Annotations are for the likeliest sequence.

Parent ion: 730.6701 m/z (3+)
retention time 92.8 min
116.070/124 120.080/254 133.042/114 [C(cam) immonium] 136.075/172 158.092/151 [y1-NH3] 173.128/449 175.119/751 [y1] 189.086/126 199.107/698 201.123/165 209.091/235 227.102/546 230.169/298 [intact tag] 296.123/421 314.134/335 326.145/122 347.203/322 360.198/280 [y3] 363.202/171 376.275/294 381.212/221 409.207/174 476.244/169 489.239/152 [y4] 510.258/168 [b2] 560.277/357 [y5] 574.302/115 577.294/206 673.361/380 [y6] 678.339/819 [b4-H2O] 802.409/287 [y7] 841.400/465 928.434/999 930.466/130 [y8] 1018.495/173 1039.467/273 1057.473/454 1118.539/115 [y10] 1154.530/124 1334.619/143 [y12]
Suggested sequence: [TMT6plex]-VT[Phospho]SVC[Carbamidomethyl]SETSQELAEGQR, likely, 80% or [TMT6plex]-VTS[Phospho]VC[Carbamidomethyl]SETSQELAEGQR, unlikely, 20%
Precursor neutral mass: 2188.988 Da

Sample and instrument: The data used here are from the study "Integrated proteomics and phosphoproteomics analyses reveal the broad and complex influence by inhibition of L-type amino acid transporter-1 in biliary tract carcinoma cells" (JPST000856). The sample analysed here came from Homo sapiens. Experimental condition: strain: KKU-213; material: biliary tract cancer cells; extract: whole proteome. Peptides were produced with trypsin as the protease. MS instrument: Q Exactive.